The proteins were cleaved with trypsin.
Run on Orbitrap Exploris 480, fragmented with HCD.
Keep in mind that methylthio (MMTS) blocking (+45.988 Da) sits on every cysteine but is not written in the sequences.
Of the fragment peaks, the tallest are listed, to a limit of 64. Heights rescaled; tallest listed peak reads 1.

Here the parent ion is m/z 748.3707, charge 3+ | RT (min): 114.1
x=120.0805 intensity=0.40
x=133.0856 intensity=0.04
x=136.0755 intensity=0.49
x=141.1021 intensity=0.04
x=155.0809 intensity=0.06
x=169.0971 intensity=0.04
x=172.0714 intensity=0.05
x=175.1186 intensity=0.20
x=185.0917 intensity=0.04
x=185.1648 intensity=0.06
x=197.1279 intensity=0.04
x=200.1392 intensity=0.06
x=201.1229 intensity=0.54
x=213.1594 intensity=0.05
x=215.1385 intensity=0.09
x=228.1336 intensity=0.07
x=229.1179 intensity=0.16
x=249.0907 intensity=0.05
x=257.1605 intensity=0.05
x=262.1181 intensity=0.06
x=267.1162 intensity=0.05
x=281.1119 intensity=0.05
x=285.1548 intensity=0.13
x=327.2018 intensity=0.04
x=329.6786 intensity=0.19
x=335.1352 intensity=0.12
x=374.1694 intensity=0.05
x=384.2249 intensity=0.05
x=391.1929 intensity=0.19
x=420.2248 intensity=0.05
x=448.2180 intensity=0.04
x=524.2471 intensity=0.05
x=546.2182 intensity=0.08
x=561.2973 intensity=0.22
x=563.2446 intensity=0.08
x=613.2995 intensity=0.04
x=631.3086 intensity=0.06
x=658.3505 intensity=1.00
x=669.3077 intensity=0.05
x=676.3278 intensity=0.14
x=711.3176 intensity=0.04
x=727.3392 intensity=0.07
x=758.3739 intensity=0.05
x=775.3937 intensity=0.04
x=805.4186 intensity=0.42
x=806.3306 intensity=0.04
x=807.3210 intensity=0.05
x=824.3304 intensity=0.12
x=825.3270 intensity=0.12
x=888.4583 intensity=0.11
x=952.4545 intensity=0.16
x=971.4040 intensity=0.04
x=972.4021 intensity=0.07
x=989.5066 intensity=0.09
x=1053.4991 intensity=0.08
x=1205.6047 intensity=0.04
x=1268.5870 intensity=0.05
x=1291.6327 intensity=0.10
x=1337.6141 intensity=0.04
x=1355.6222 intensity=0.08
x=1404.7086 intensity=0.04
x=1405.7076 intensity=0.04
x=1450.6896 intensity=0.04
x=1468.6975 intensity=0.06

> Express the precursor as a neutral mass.
2242.090 Da; that is (m/z − 1.00728) times 3.

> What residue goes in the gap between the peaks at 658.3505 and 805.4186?
Gap 147.0681: phenylalanine (F), residue mass 147.0684.

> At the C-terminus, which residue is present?
Arginine, R.

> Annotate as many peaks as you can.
{"175.1186": "y1", "391.1929": "y3", "561.2973": "y5", "658.3505": "y6", "329.6786": "y6²⁺", "805.4186": "y7", "952.4545": "y8", "1053.4991": "y9", "1268.5870": "y12", "1355.6222": "y13", "1468.6975": "y14", "229.1179": "b2", "563.2446": "b5", "676.3278": "b6", "775.3937": "b7", "888.4583": "y8-CH4SO", "989.5066": "y9-CH4SO", "1291.6327": "y13-CH4SO", "1337.6141": "y13-H2O", "669.3077": "y13-H2O²⁺", "1404.7086": "y14-CH4SO", "1450.6896": "y14-H2O", "374.1694": "b3-H2O", "546.2182": "b5-NH3", "758.3739": "b7-NH3", "201.1229": "a2", "155.0809": "int(PG)", "172.0714": "int(GN)", "185.1648": "int(IV-CO)", "200.1392": "int(NI-CO)", "213.1594": "int(IV)", "228.1336": "int(NI)", "249.0907": "int(TM[Oxidation])", "285.1548": "int(GNI)", "327.2018": "int(NIV)", "335.1352": "int(YGN)", "384.2249": "int(GNIV)", "448.2180": "int(LYGN)", "120.0805": "F immonium", "136.0755": "Y immonium", "1405.7076": "y14-CH4SO iso1"}

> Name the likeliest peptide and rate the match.
DLYGNIVLSGGTTM[Oxidation]FPGISER
Estimated confidence: secure

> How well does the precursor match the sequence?
Theoretical m/z = 748.3719, thus error = -1.7 ppm.